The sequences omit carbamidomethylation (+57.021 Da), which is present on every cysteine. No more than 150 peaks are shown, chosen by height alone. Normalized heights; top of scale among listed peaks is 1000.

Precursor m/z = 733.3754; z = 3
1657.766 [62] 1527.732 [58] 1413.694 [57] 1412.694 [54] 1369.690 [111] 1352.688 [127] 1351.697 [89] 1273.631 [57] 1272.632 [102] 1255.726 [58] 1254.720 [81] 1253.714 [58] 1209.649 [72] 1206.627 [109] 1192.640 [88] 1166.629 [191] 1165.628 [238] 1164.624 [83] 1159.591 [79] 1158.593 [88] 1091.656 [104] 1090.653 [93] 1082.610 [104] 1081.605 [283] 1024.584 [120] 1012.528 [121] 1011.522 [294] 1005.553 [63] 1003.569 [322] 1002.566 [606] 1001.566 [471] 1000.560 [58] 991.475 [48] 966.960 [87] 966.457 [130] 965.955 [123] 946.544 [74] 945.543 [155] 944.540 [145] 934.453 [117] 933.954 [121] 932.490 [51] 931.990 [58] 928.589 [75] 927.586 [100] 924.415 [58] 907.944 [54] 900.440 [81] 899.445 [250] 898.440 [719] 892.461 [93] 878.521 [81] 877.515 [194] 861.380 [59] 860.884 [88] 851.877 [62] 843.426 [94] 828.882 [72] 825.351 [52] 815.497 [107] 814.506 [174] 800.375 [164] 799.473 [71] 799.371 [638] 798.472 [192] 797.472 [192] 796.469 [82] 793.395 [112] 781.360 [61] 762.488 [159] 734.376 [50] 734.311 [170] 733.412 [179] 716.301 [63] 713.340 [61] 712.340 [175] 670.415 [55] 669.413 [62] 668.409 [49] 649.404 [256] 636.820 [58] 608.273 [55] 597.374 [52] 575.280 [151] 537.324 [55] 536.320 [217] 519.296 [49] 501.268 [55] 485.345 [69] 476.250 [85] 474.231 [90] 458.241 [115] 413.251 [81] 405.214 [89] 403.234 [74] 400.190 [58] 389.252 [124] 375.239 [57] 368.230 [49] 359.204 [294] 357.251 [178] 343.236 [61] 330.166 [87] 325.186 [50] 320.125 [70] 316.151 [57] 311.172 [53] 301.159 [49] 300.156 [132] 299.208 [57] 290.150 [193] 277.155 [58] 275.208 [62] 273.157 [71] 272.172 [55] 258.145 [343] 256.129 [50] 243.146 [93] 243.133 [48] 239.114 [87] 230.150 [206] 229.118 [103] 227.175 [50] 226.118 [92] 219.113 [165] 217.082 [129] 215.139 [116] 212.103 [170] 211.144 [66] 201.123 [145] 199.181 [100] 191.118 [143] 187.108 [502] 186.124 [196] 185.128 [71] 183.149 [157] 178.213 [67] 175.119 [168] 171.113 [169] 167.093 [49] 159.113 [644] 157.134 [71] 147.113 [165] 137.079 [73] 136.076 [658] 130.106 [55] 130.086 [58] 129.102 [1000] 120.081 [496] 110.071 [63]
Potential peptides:
- (ac)-TKIDLNDM(ox)QGFDILFNKK, probability 99%
PTMs: acetylation on the N-terminus and oxidation on M8
Precursor error: -2.1 ppm
Explained intensity: 22%
Order not fixed by the main ion series: T1-L5, N6-Q9
Ion assignments: 120.081 -> imm F, 129.102 -> y1-H2O, 130.086 -> y1-NH3, 130.106 -> y1-H2O iso1, 147.113 -> y1, 275.208 -> y2, 320.125 -> int. GFD, 357.251 -> a3, 389.252 -> y3, 519.296 -> y4-NH3, 536.320 -> y4, 537.324 -> y4 iso1, 649.404 -> y5, 762.488 -> y6, 793.395 -> y13^2+, 877.515 -> y7, 878.521 -> y7 iso1, 898.440 -> y15-H2O^2+, 1024.584 -> y8, 1081.605 -> y9, 1082.610 -> y9 iso1, 1192.640 -> y10-NH3

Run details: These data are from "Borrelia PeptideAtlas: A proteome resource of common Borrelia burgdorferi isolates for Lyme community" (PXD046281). Sample origin: Borreliella burgdorferi. The sample: run type: fraction series; strain: B31-5A4; extract: total proteome, high pH reversed-phase fractionation; fraction: fraction 10.